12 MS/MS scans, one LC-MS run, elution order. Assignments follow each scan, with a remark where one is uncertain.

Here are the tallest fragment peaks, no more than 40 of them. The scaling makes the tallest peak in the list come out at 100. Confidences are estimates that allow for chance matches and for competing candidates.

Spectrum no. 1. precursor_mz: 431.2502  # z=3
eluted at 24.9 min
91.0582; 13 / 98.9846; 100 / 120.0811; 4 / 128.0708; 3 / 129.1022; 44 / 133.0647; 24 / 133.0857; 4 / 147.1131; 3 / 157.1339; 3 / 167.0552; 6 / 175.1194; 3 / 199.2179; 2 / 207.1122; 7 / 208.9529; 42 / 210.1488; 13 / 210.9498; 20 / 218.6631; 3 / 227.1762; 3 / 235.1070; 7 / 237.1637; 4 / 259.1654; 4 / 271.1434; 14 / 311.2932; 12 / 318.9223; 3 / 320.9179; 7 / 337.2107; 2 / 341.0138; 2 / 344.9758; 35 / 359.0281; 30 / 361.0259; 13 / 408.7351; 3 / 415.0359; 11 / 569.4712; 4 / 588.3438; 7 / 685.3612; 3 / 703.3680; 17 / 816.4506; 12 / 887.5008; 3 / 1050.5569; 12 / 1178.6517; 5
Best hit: LKYALN(deam)GREVK, 90%
Modifications: deamidation on N6 | Elemental formula: C58H98N16O17
Peak identities: 129.1022 [y1-H2O], 147.1131 [y1], 408.7351 [y7^2+], 588.3438 [y5], 685.3612 [y6-H2O], 703.3680 [y6], 816.4506 [y7], 887.5008 [y8], 1050.5569 [y9], 1178.6517 [y10]

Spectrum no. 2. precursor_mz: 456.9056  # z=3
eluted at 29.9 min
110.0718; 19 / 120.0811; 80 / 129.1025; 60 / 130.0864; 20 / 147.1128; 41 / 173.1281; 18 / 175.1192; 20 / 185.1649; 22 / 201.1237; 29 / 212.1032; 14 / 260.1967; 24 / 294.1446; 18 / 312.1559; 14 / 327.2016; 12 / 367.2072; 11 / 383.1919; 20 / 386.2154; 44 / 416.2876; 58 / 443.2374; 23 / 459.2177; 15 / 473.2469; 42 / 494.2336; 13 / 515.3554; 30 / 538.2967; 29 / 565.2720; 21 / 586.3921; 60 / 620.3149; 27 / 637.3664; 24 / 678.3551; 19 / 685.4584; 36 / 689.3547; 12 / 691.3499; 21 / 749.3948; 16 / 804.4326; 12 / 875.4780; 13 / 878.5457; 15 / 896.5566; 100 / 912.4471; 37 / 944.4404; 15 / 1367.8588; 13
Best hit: AEVH(cam)ALAFSPNR, 40%; or AE(cam)VHALAFSPNR, 20%; or (cam)-AEVHALAFSPNR, 10%; or another sequence or form, 30%
The doubt is over which residue is modified.
Peak identities under the best match: 110.0718 [immonium H], 120.0811 [immonium F], 175.1192 [y1], 386.2154 [y3], 473.2469 [y4], 494.2336 [b4], 565.2720 [b5], 620.3149 [y5], 678.3551 [b6], 691.3499 [y6], 749.3948 [b7], 804.4326 [y7], 875.4780 [y8]

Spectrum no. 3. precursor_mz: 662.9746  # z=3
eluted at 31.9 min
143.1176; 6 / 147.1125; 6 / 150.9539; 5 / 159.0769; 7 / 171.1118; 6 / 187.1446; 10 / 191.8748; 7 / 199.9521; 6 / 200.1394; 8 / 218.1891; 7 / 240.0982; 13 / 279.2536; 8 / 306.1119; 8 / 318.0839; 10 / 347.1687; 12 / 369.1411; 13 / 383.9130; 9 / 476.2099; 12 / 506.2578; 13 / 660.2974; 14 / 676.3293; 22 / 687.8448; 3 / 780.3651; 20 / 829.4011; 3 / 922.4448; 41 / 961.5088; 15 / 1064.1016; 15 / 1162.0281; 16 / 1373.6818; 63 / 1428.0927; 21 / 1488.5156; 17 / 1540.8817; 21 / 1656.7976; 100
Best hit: ESNPADGRENLQSIED(cam)R, 35%; or another sequence or form, 65%
Peak identities: 347.1687 [y2], 476.2099 [y3], 676.3293 [y5], 1373.6818 [y11], 1656.7976 [y14]

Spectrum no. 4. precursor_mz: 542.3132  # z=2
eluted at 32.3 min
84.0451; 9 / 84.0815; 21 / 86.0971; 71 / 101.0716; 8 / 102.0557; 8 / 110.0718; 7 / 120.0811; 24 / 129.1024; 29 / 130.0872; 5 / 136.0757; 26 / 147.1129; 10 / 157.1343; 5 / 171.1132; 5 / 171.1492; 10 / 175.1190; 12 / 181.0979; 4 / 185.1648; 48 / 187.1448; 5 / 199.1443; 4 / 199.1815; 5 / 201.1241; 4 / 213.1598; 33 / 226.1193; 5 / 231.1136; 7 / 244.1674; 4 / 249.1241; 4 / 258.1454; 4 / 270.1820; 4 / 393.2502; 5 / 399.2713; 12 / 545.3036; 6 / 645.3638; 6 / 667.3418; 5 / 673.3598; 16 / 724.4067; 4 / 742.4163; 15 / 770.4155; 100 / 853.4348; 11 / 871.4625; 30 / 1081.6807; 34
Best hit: LVTPQT(fo)LQR, 85%; or another sequence or form, 15%
Modifications: formylation on T6 | Elemental formula: C47H82N14O15 | From protein: Small ribosomal subunit protein eS6 (RPS6A, A0A1D8PL99) | Residues: 178-186 | Organism: Candida albicans
Peak identities: 84.0451 [immonium Q-NH3], 86.0971 [immonium L/I], 101.0716 [immonium Q], 175.1190 [y1], 185.1648 [a2], 201.1241 [VT internal], 213.1598 [b2], 226.1193 [PQ internal], 393.2502 [b4-H2O], 545.3036 [y4], 673.3598 [y5], 770.4155 [y6], 871.4625 [y7]

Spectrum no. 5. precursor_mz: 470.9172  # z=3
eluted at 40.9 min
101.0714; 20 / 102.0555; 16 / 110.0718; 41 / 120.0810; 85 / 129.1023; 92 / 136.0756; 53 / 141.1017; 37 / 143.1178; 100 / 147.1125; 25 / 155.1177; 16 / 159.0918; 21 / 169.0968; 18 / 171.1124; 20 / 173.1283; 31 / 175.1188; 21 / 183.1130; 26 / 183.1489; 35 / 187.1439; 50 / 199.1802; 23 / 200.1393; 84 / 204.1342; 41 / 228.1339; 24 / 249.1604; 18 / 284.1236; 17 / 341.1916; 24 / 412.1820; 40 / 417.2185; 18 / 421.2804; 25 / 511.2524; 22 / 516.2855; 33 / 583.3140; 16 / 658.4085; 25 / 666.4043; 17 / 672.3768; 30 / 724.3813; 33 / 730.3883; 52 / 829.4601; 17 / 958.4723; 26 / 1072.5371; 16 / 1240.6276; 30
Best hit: GLPADQVFELH(cam)K, 75%; or another sequence or form, 25%
Peak identities: 101.0714 [immonium Q], 102.0555 [immonium E], 110.0718 [immonium H], 120.0810 [immonium F], 129.1023 [y1-H2O], 143.1178 [a2], 147.1125 [y1], 171.1124 [b2], 284.1236 [PAD internal], 341.1916 [y2], 412.1820 [PADQ internal], 511.2524 [PADQV internal], 583.3140 [y4], 730.3883 [y5], 829.4601 [y6], 1072.5371 [y8], 1240.6276 [y10]

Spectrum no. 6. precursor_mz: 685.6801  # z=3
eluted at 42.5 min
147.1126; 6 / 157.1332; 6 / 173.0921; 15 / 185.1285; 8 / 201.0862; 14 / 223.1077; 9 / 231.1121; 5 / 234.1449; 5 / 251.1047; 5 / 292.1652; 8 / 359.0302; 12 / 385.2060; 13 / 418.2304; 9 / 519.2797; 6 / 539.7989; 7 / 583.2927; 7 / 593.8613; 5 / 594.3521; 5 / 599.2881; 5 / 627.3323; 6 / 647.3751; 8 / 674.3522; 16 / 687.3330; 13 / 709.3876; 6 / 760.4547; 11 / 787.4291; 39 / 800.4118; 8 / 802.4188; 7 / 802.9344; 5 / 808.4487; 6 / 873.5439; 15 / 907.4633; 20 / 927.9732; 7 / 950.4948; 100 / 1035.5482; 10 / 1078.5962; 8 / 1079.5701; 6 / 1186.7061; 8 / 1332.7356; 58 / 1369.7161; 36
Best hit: AESYGVDPSLKFGQNVQSK with an M+1 precursor, 90%
Modifications: none | Elemental formula: C90H140N24O31 | From protein: Chorismate mutase (ARO7, Q59TS4) | Residues: 207-225 | Organism: Candida albicans
Peak identities: 147.1126 [y1], 173.0921 [a2], 201.0862 [b2], 234.1449 [y2], 802.4188 [y15^2+], 907.4633 [y8], 1035.5482 [y9], 1332.7356 [y12]

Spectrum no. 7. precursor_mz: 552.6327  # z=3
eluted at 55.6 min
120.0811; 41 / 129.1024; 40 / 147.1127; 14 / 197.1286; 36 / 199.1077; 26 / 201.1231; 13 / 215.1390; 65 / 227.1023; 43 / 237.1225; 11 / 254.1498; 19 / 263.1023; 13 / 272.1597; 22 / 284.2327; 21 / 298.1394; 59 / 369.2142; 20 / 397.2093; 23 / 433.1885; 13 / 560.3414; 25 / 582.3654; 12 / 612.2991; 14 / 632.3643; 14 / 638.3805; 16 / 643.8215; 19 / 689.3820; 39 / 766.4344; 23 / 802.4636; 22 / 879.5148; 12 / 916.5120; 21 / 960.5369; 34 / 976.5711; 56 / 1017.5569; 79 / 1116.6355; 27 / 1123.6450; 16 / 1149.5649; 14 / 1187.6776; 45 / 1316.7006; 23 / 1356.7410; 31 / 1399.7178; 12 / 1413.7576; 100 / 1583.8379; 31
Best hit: ELPEAVTNLED(cam)KLK, 45%; or ELPEAVTNLEDK(cam)LK, 25%; or another sequence or form, 30%
The doubt is over which residue is modified.
Peak identities under the best match: 129.1024 [y1-H2O], 147.1127 [y1], 199.1077 [PE-CO internal], 201.1231 [VT internal], 215.1390 [a2], 227.1023 [PE internal], 272.1597 [y4-NH3^2+], 298.1394 [PEA internal], 397.2093 [PEAV internal], 560.3414 [y4], 612.2991 [PEAVTN internal], 689.3820 [y5], 802.4636 [y6], 916.5120 [y7], 1017.5569 [y8], 1116.6355 [y9], 1187.6776 [y10], 1316.7006 [y11], 1413.7576 [y12]

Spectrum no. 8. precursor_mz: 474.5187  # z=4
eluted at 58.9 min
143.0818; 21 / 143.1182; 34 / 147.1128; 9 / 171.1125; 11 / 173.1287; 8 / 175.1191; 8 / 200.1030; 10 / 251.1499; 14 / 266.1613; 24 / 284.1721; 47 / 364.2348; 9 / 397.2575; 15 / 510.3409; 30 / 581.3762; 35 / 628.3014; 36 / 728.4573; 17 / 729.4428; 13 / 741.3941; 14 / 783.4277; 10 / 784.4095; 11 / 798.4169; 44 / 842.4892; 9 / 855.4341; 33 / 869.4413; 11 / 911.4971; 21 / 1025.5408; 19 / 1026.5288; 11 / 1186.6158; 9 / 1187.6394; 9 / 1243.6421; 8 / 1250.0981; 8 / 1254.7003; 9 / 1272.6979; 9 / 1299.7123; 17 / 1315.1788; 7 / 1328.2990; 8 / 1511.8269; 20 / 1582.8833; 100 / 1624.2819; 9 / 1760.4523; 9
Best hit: AAGLADRLD(cam)LNFALIHK, 35%; or AAGLAD(cam)RLDLNFALIHK, 35%; or another sequence or form, 30%
The doubt is over which residue is modified.
Peak identities under the best match: 143.0818 [b2], 143.1182 [GL-CO internal], 147.1128 [y1], 171.1125 [GL internal], 200.1030 [b3], 251.1499 [IH internal], 266.1613 [y2-H2O], 284.1721 [y2], 364.2348 [LIH internal], 397.2575 [y3], 510.3409 [y4], 581.3762 [y5], 741.3941 [b14-NH3^2+], 783.4277 [y13-NH3^2+], 842.4892 [y7], 1511.8269 [y12], 1582.8833 [y13]

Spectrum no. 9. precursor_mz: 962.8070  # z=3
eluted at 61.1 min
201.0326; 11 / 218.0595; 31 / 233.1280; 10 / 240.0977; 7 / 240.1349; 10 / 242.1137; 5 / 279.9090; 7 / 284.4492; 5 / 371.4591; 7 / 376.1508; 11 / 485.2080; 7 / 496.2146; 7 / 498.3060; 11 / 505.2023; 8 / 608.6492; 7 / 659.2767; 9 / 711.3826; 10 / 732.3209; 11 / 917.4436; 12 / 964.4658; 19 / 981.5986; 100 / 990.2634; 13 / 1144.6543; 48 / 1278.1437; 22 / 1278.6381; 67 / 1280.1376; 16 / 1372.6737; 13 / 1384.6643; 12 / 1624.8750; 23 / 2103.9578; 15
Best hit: GC(cam)IPYDENLSISINEKEYVYHITK with an M+1 precursor, 60%; or another sequence or form, 40%
Peak identities: 218.0595 [b2], 498.3060 [y4], 917.4436 [b16^2+], 1278.1437 [y21^2+], 1278.6381 [y21^2+ M+1]

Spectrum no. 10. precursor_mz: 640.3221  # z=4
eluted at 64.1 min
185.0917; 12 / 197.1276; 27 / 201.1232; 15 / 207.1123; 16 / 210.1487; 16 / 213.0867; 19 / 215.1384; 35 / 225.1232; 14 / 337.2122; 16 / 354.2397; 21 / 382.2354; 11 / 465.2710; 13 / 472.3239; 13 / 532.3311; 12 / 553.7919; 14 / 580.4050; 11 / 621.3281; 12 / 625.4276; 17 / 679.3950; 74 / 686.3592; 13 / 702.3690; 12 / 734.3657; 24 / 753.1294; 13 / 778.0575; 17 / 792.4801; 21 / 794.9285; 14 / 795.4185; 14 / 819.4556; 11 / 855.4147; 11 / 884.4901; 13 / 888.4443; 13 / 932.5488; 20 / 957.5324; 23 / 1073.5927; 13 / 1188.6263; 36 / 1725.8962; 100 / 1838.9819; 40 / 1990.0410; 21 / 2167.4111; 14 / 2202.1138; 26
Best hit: EIDPDQSKINTEN(deam)GSHIFMILR, 70%; or EIDPDQSKINTENGSHIFMILR with an M+1 precursor, 15%; or another sequence or form, 15%
A deamidated peptide is hard to tell from a heavier isotope of the unmodified one.
From protein: Hsp90 cochaperone (SBA1, A0A1D8PQ94) | Residues: 73-94 | Organism: Candida albicans
Peak identities under the best match: 215.1384 [a2], 225.1232 [b2-H2O], 465.2710 [y7^2+], 532.3311 [y4], 679.3950 [y5], 734.3657 [y19^3+], 792.4801 [y6], 1073.5927 [y9], 1188.6263 [y10]

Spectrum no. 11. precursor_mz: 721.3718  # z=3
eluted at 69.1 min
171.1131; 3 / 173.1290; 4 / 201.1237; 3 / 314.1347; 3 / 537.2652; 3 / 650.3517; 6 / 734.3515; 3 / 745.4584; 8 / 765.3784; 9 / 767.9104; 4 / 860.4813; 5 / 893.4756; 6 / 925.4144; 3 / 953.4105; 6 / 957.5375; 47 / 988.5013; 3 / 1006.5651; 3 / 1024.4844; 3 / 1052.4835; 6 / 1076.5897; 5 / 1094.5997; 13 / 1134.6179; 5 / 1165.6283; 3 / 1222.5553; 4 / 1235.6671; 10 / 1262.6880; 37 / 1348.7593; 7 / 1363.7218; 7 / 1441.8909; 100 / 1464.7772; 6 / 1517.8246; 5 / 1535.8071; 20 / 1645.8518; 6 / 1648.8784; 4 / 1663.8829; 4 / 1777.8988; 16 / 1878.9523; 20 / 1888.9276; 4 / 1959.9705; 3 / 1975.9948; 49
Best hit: VSPTDQGELTGALKDLGFE(cam)K, 70%; or another sequence or form, 30%
Peak identities: 314.1347 [PTD internal], 537.2652 [y4], 650.3517 [y5], 765.3784 [y6], 767.9104 [y14^2+], 893.4756 [y7], 988.5013 [y18^2+], 1006.5651 [y8], 1134.6179 [y10], 1235.6671 [y11], 1348.7593 [y12], 1645.8518 [y15-NH3], 1777.8988 [y16], 1878.9523 [y17], 1975.9948 [y18]

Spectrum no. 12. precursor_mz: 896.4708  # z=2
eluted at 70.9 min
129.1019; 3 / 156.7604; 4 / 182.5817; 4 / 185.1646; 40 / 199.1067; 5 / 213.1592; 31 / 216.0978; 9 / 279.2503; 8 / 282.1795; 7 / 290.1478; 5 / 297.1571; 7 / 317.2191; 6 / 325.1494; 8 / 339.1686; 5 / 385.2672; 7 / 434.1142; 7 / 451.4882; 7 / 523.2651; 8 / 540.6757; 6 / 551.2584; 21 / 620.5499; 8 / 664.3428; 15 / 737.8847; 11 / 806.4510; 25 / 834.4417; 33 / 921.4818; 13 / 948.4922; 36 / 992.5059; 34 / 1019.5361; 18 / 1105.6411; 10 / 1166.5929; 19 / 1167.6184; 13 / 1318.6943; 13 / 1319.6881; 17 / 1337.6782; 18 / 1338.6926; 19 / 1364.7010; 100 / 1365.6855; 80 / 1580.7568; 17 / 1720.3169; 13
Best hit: LVSQPTFANGLIGGFS(fo)R, 85%; or another sequence or form, 15%
Modifications: formylation on S16 | Elemental formula: C81H126N22O24 | From protein: Mitochondrial thiamine pyrophosphate carrier 1 (MIR1, Q5AP79) | Residues: 143-159 | Organism: Candida albicans
Peak identities: 185.1646 [a2], 199.1067 [PT internal], 213.1592 [b2], 216.0978 [SQ internal], 282.1795 [b3-H2O], 290.1478 [y2], 551.2584 [y5], 664.3428 [y6], 737.8847 [y14-H2O^2+], 834.4417 [y8], 948.4922 [y9], 1019.5361 [y10], 1166.5929 [y11], 1338.6926 [b14-NH3], 1364.7010 [y13]

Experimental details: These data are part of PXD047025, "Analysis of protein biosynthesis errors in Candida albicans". The sample was sourced from Candida albicans. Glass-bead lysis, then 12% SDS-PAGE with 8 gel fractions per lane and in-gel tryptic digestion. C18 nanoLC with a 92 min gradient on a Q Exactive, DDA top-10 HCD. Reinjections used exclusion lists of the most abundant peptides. Sample conditions: strain: T0; genotype: wild type; material: cells; medium: YPD; time: exponential phase (OD 1.0-1.5). Digestion: trypsin. Spectra were acquired on Q Exactive.